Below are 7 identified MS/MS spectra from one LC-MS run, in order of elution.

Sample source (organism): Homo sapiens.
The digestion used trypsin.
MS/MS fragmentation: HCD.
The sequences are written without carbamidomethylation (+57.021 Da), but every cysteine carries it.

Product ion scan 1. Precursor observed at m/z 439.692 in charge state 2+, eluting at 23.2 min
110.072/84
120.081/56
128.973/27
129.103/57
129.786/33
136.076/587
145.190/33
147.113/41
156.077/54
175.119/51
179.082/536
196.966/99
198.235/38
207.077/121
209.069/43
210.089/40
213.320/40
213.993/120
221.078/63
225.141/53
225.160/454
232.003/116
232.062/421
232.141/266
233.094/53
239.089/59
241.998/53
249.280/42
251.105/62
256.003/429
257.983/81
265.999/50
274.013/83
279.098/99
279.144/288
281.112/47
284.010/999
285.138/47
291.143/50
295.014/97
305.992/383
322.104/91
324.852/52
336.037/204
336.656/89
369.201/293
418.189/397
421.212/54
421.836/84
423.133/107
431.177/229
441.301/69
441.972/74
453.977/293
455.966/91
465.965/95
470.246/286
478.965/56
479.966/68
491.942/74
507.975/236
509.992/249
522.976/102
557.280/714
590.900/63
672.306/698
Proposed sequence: (+43.01)-YDSTHGR
Conf.: 99%
Formula: C35H51N13O14
Explained intensity: 39%
Annotation: 110.072 = imm H, 136.076 = imm Y, 175.119 = y1, 179.082 = a1, 207.077 = b1, 232.141 = y2, 279.144 = y5++, 322.104 = b2, 336.656 = y6++, 369.201 = y3, 431.177 = precursor-NH3++, 470.246 = y4, 557.280 = y5, 672.306 = y6

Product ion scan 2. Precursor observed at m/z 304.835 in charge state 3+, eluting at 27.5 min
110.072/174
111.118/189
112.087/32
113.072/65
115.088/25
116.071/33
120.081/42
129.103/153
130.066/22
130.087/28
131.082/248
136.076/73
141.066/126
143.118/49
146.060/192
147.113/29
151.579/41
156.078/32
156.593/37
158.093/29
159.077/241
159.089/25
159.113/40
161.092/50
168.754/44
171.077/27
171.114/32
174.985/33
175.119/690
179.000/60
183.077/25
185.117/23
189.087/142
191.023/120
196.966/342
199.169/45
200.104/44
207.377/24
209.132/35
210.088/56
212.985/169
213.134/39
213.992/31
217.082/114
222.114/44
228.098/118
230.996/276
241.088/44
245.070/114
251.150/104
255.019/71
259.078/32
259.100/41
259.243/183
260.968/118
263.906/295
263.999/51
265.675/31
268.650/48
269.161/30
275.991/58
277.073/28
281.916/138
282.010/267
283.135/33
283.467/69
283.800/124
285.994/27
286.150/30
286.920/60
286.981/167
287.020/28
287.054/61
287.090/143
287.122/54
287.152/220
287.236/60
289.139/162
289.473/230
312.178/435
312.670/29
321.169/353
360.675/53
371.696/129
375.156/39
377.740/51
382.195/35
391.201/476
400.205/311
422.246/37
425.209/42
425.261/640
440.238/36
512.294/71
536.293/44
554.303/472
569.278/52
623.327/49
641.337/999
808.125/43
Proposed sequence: LGTSQ(+0.98)LHR
Conf.: 99%
Formula: C38H65N13O13
Explained intensity: 50%
Annotation: 110.072 = imm H, 112.087 = imm R-NH3, 131.082 = int(GT-CO), 141.066 = int(GT-H2O), 143.118 = a2, 156.593 = y2++, 158.093 = y1-NH3, 159.077 = int(GT), 161.092 = int(TS-CO), 171.077 = int(TS-H2O), 171.114 = b2, 175.119 = y1, 189.087 = int(TS), 213.134 = y3++, 217.082 = int(SQ(+0.98)), 251.150 = int(LH), 312.178 = y2, 321.169 = y5++, 371.696 = y6++, 391.201 = y7-H2O++, 400.205 = y7++, 425.261 = y3, 536.293 = y4-H2O, 554.303 = y4, 623.327 = y5-H2O, 641.337 = y5

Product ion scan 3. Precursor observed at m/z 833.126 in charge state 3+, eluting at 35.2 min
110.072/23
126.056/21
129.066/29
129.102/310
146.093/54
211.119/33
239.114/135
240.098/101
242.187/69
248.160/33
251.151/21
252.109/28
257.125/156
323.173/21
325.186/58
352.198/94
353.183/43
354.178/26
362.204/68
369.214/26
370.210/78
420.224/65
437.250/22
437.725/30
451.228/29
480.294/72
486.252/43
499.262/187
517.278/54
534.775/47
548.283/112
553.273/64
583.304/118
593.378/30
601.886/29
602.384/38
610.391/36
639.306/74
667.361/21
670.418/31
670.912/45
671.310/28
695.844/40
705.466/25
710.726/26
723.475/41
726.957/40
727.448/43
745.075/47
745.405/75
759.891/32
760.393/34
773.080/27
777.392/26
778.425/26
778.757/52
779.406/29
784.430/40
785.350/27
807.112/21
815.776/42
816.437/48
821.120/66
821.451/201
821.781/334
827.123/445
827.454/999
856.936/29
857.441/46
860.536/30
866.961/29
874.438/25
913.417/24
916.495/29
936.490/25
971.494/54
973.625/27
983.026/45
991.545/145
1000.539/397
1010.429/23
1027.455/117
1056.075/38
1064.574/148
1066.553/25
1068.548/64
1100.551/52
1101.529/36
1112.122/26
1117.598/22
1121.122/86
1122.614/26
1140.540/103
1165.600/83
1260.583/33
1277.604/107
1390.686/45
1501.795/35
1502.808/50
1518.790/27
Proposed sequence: QQIKPAVTIKLHLNQNGDHNTK
Conf.: 99%
Formula: C108H181N35O33
Explained intensity: 65%
Annotation: 110.072 = imm H, 129.102 = y1-H2O, 239.114 = b2-H2O, 240.098 = b2-NH3, 242.187 = int(IK), 248.160 = y2, 251.151 = int(LH), 252.109 = int(HN), 257.125 = b2, 325.186 = b6-NH3++, 352.198 = b3-H2O, 353.183 = b3-NH3, 362.204 = y3, 369.214 = int(PAVT), 370.210 = b3, 480.294 = b4-H2O, 499.262 = y4, 601.886 = b11-H2O++, 602.384 = b11-NH3++, 610.391 = int(PAVTIK), 639.306 = y11++, 670.418 = b12-H2O++, 670.912 = b12-NH3++, 671.310 = y6, 695.844 = y12++, 726.957 = b13-H2O++, 727.448 = b13-NH3++, 759.891 = y13++, 760.393 = y13++ isotope, 785.350 = y7, 816.437 = y14++, 827.123 = precursor-H2O+++, 827.454 = precursor-NH3+++, 866.961 = y15++, 913.417 = y8, 916.495 = y16++, 991.545 = b18-NH3++, 1000.539 = y18++, 1010.429 = y9-NH3, 1027.455 = y9, 1056.075 = y19-NH3++, 1064.574 = y19++, 1112.122 = y20-H2O++, 1121.122 = y20++, 1140.540 = y10, 1260.583 = y11-NH3, 1277.604 = y11, 1390.686 = y12, 1518.790 = y13

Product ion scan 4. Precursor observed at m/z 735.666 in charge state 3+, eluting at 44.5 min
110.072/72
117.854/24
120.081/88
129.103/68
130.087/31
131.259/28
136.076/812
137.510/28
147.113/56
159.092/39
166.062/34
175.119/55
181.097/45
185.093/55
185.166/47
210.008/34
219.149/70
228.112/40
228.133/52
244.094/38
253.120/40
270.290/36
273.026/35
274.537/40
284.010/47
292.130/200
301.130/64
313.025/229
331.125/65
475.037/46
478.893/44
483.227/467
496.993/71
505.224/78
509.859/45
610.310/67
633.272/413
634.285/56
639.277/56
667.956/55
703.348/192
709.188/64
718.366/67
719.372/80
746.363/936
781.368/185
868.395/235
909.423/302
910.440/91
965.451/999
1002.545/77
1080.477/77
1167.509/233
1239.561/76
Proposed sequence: HYGFQLYQSDPSGNYGGWK at M+1
Conf.: 90%
Formula: C102H134N26O30
Explained intensity: 77%
Annotation: 110.072 = imm H, 120.081 = imm F, 129.103 = y1-H2O, 130.087 = y1-NH3, 136.076 = imm Y, 147.113 = y1, 159.092 = imm W, 185.093 = int(PS), 292.130 = int(YQ), 301.130 = b2, 331.125 = int(QSD), 483.227 = y9++, 505.224 = b4, 633.272 = b5, 639.277 = y12-H2O++, 718.366 = a6, 719.372 = a6 isotope, 746.363 = b6, 781.368 = y7, 868.395 = y8, 909.423 = b7, 965.451 = y9, 1080.477 = y10, 1167.509 = y11, 1239.561 = b10

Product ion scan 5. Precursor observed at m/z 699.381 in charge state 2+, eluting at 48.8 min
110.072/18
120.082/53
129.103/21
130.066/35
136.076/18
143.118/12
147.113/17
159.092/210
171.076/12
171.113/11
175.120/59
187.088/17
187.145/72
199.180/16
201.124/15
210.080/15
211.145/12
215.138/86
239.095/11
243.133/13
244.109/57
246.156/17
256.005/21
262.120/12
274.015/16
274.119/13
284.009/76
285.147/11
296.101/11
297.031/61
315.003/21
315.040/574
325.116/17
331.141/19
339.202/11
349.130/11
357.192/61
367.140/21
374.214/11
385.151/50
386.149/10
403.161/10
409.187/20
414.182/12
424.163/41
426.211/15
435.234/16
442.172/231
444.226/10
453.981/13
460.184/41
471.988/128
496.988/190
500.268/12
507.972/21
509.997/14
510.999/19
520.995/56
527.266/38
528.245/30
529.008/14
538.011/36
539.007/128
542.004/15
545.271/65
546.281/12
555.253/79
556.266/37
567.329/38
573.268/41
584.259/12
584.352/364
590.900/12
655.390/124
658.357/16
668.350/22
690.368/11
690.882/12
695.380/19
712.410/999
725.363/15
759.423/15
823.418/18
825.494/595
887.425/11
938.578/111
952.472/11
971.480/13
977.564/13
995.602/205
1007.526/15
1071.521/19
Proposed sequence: Q(+0.98)SWGLLGAPIQAR
Conf.: 99%
Formula: C63H100N18O18
Explained intensity: 60%
Annotation: 143.118 = int(GL-CO), 159.092 = imm W, 171.113 = int(GL), 175.120 = y1, 211.145 = int(PI), 244.109 = int(WG), 246.156 = y2, 274.119 = int(SW), 331.141 = int(SWG), 339.202 = int(PIQ), 357.192 = y3-NH3, 374.214 = y3, 385.151 = b3-H2O, 403.161 = b3, 442.172 = b4-H2O, 444.226 = int(SWGL), 460.184 = b4, 545.271 = a5, 555.253 = b5-H2O, 567.329 = y5-NH3, 573.268 = b5, 584.352 = y5, 655.390 = y6, 695.380 = y7-NH3, 712.410 = y7, 725.363 = b7-H2O, 825.494 = y8, 938.578 = y9, 995.602 = y10, 1007.526 = b10-NH3

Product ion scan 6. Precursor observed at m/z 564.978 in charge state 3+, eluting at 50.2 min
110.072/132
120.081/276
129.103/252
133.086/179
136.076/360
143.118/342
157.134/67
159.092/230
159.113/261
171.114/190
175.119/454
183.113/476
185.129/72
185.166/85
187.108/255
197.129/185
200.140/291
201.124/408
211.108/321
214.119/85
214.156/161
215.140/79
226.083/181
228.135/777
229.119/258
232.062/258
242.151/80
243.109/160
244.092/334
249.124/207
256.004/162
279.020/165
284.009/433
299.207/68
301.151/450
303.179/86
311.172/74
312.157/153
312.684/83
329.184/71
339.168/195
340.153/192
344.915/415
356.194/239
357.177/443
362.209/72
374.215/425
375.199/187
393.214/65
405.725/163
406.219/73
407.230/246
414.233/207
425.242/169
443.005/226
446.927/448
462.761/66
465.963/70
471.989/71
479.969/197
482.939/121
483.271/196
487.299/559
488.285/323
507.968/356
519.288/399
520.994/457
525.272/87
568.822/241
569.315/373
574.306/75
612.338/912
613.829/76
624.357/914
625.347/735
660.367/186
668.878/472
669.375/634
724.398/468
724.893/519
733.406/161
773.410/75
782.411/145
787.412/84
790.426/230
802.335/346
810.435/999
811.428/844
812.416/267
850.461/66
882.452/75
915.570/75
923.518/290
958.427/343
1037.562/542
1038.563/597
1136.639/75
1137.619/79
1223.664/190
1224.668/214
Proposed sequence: LNQ(+0.98)LSVNLWHLAQR
Conf.: 95%
Formula: C76H121N23O21
Explained intensity: 56%
Annotation: 110.072 = imm H, 157.134 = int(LA-CO), 159.092 = imm W, 159.113 = int(SV-CO), 175.119 = y1, 183.113 = int(LS-H2O), 185.129 = int(LA), 187.108 = int(SV), 200.140 = a2, 201.124 = int(LS), 211.108 = b2-NH3, 214.119 = int(VN), 228.135 = b2, 244.092 = int(NQ(+0.98)), 301.151 = int(SVN), 303.179 = y2, 312.684 = y5++, 329.184 = a3, 339.168 = b3-H2O, 340.153 = b3-NH3, 357.177 = b3, 374.215 = y3, 405.725 = y6++, 414.233 = int(LSVN), 487.299 = y4, 519.288 = y8++, 568.822 = y9++, 612.338 = y10++, 624.357 = y5, 660.367 = b11++, 668.878 = y11++, 669.375 = y11++ isotope, 724.398 = y12-H2O++, 724.893 = y12-NH3++, 733.406 = y12++, 790.426 = y13++, 810.435 = y6, 923.518 = y7, 1037.562 = y8, 1038.563 = y8 isotope, 1136.639 = y9, 1223.664 = y10, 1224.668 = y10 isotope

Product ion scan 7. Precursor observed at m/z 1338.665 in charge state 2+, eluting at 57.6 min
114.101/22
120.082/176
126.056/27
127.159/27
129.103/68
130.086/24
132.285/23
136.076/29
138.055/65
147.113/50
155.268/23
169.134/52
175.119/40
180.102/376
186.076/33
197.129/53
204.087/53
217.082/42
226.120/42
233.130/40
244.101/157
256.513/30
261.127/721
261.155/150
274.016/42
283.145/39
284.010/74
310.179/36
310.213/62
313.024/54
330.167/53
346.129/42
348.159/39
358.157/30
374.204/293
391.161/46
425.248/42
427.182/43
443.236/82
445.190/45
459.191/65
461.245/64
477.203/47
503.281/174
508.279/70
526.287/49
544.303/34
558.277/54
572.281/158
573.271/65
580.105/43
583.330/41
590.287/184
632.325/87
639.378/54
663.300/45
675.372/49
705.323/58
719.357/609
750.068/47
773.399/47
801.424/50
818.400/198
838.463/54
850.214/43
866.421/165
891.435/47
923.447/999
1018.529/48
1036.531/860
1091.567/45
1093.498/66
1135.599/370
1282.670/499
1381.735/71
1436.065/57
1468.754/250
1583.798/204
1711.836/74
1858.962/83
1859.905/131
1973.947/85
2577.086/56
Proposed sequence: LM(+15.99)ISELDFQDSVFVLGFSEELNK
Conf.: 99%
Formula: C121H186N26O40S
Explained intensity: 70%
Annotation: 120.082 = imm F, 129.103 = y1-H2O, 130.086 = y1-NH3, 147.113 = y1, 197.129 = b2-CH4SO, 217.082 = int(SE), 233.130 = a2, 261.127 = b2, 261.155 = y2, 310.213 = b3-CH4SO, 330.167 = int(ISE), 348.159 = int(M(+15.99)IS), 391.161 = int(DFQ), 443.236 = b4-H2O, 445.190 = int(SELD), 461.245 = b4, 477.203 = int(M(+15.99)ISE), 503.281 = y4, 526.287 = b5-CH4SO, 572.281 = b5-H2O, 590.287 = b5, 632.325 = y5, 719.357 = y6, 818.400 = b7, 866.421 = y7, 923.447 = y8, 1018.529 = y9-H2O, 1036.531 = y9, 1135.599 = y10, 1282.670 = y11, 1381.735 = y12, 1468.754 = y13, 1583.798 = y14, 1711.836 = y15, 1973.947 = y17